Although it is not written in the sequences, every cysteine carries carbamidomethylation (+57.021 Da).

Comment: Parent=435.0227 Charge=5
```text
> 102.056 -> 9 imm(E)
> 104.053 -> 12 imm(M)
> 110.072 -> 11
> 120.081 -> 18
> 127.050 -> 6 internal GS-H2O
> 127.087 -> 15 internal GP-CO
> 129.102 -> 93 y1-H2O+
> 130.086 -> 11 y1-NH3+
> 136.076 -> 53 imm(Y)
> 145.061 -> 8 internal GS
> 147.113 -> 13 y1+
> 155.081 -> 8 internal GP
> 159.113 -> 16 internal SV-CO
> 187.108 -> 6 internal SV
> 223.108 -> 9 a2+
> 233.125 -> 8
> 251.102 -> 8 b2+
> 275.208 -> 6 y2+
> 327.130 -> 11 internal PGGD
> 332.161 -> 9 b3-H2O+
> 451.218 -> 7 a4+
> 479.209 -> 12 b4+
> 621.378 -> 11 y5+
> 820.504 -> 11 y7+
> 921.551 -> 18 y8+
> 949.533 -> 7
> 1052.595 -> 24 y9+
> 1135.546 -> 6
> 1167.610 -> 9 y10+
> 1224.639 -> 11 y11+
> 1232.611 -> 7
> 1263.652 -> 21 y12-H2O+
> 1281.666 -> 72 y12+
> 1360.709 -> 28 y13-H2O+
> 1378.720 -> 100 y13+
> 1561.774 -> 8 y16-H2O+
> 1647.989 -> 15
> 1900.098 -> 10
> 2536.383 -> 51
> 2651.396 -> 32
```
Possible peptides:
  YSVELGSGPGGDMTAKMSKKK	high, 99%
Formula: C92H155N25O31S2
Theoretical neutral mass: 2170.0762 Da
Explained intensity: 79%
Backbone bonds with an ion: 12 of 20
Species: Mus musculus
Order not shown by the fragments: Y1-S2, V3-E4, L5-G8, A15-K16, M17-K19

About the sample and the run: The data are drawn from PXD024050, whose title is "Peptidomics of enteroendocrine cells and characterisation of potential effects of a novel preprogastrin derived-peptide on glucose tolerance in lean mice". The sample material stems from Mus musculus. No digest: the peptides were measured without adding a protease. The experiment used Q Exactive as its mass spectrometer.